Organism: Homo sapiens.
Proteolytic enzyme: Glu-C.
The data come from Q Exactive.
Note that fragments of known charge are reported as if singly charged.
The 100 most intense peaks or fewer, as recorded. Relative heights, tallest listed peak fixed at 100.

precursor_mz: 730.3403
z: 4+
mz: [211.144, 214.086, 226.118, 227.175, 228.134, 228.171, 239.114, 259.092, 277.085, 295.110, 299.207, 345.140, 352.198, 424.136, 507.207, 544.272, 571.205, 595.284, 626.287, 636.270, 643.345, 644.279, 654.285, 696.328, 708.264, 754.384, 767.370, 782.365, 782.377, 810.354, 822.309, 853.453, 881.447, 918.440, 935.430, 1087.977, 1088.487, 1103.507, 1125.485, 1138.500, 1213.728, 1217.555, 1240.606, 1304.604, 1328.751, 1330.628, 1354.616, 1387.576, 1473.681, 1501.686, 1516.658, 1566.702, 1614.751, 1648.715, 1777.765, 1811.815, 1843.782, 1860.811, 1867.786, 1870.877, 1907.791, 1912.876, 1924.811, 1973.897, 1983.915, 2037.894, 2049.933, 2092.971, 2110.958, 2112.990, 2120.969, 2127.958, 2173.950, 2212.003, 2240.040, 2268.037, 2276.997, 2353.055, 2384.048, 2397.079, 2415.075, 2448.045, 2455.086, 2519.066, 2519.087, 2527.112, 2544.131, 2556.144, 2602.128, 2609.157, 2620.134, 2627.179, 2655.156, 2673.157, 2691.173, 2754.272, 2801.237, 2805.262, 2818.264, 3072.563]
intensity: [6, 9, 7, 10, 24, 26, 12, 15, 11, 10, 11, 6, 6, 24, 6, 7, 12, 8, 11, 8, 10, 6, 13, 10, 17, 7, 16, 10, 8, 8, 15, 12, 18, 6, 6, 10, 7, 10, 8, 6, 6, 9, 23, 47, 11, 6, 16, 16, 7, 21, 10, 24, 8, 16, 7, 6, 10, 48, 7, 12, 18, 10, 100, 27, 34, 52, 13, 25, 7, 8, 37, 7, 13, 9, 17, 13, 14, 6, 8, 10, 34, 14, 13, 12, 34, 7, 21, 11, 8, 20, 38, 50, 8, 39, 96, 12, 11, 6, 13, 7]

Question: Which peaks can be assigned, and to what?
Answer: y3 +M(ox)EE 424.14; y4 +F 571.21; y5 +H 708.26; y6 +N 822.31; y10 1304.60; y12 +FD 1566.70; y15 +GED 1867.79; y16 +G 1924.81; y17 +L 2037.89; y18++ +H 1087.98; y19++ +T 1138.50; y21 +GD 2448.05; y22 +A 2519.09; y23 +T 2620.13; y24 +A 2691.17; b2 +VK 228.17; b3 +A 299.21; b7 643.35; b9 +TH 881.45; b16 1614.75; y2-H2O 259.09; y4-CH4SO 507.21; y10-CH4SO 1240.61; y16-CH4SO 1860.81; y16-NH3 1907.79; y17-CH4SO 1973.90; y18-CH4SO 2110.96; y19-CH4SO 2212.00; y21-CH4SO 2384.05; y22-CH4SO 2455.09; y23-CH4SO 2556.14; y23-H2O 2602.13; y24-CH4SO 2627.18; y24-H2O 2673.16; y25-H2O 2801.24; b2-NH3 211.14; b25-NH3 2754.27; a9 853.45; internal LGG 228.13; internal TH 239.11; internal M(ox)E 277.09; internal FM(ox) 295.11; internal TAGD 345.14; internal THL 352.20; y18++ isotope 1088.49

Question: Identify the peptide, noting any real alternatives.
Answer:
* VKATAGDTHLGGEDFDNRLVNHFM(ox)EE | high, 99%

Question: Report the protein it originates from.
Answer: Heat shock 70 kDa protein 6 (HSPA6, P17066), residues 221 to 246 (not unique: other genes encoding it, 1).

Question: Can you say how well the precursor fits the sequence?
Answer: The m/z calculates to 730.3398, so the error is +0.7 ppm.